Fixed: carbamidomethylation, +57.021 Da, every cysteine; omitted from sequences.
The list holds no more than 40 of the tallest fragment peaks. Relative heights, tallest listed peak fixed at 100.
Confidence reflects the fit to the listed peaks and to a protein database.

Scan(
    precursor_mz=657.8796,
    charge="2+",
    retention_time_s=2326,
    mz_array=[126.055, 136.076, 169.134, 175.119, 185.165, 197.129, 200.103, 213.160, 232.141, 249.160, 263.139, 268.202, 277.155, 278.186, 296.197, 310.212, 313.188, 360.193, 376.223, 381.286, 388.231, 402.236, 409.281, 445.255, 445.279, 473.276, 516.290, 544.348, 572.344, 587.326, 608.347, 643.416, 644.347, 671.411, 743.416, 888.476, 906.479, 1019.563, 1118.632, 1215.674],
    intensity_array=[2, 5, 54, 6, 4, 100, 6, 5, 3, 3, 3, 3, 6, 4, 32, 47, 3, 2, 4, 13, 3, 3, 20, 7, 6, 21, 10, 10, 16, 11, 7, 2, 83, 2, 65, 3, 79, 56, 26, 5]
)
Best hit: VPVLYVGAAGGVGR
Certainty: 99%
Alternatives: none
Mods: none
Chemical formula: C60H99N17O16
Error: -0.7 ppm
Backbone bonds with an ion: 12 of 13
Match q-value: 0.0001
From protein: Lipoprotein (MXAN_2903, Q1D8A9)
Position in protein: 475-488
Neutral mass: 1313.745 Da
Order not fixed by the main ion series: G11-V12
Interpreted peaks:
175.119: y1
232.141: y2
388.231: y4
445.255: y5
516.290: y6
587.326: y7
644.347: y8
743.416: y9
906.479: y10
1019.563: y11
1118.632: y12
1215.674: y13
608.347: y13++
197.129: b2
296.197: b3
409.281: b4
572.344: b5
671.411: b6
278.186: b3-H2O
169.134: a2
268.202: a3
381.286: a4
544.348: a5
643.416: a6
185.165: VL-CO internal
200.103: GAA internal
213.160: VL internal
249.160: LY-CO internal
263.139: YV internal
277.155: LY internal
310.212: PVL internal
376.223: VLY internal
473.276: PVLY internal
136.076: imm(Y)

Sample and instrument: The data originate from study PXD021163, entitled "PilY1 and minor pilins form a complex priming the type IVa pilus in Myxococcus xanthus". The biological material was derived from Myxococcus xanthus DK 1622. Peptides were generated by digestion with trypsin. Tandem mass spectra were obtained on Q Exactive.